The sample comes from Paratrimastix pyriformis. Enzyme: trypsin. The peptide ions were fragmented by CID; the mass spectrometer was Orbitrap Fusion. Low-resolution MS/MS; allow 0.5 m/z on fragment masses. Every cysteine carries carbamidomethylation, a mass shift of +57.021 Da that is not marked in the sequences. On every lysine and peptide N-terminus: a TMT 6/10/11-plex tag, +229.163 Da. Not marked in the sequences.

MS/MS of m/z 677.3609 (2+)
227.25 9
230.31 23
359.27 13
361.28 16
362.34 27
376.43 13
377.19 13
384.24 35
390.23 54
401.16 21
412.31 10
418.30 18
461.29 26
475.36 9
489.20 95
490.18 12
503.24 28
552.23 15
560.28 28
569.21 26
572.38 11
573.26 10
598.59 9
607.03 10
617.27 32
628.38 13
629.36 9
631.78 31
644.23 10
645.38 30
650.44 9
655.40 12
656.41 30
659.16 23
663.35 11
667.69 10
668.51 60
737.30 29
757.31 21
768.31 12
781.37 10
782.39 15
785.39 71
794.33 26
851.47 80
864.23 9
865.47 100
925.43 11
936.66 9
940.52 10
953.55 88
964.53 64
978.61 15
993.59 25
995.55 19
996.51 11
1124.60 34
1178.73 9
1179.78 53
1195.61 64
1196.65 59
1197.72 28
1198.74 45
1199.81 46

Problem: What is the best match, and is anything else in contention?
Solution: CLGGPAPAPER
ID confidence: confident
Alternatives: n/a

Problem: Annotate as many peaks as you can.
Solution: 401.16 [y3] | 569.21 [y5] | 737.30 [y7] | 794.33 [y8] | 851.47 [y9] | 964.53 [y10] | 390.23 [b1] | 503.24 [b2] | 560.28 [b3] | 617.27 [b4] | 785.39 [b6] | 953.55 [b8] | 1179.78 [b10] | 552.23 [y5-NH3] | 362.34 [a1] | 475.36 [a2] | 668.51 [precursor-H2O 2+]

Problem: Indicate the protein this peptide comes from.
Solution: Vacuolar membrane protease (PAPYR_1051, A0ABQ8UTE9), residues 710 to 720.

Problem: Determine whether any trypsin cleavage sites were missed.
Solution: There are none.

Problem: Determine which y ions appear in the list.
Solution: y3, y5, y7, y8, y9 and y10.